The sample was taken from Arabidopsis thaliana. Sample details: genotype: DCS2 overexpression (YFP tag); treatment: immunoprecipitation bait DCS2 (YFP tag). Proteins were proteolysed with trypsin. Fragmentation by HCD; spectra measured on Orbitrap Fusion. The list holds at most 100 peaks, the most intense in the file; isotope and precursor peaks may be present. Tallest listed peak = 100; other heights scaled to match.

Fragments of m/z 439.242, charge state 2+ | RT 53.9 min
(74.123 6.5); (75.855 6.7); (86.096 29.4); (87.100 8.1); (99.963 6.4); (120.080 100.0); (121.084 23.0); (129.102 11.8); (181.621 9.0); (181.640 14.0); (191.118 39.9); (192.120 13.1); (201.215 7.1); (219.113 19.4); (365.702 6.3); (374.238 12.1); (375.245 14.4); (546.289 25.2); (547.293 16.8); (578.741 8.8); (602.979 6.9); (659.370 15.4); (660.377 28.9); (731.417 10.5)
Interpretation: FAIGDGGLK [secure]
Elemental formula: C40H64N10O12
Matched intensity: 71%
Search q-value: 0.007
Peak labels:
- 86.096: immonium L/I
- 120.080: immonium F
- 121.084: immonium F isotope
- 129.102: y1-H2O
- 191.118: a2
- 192.120: a2 isotope
- 219.113: b2
- 365.702: y8++
- 374.238: y4
- 546.289: y6
- 547.293: y6 isotope
- 659.370: y7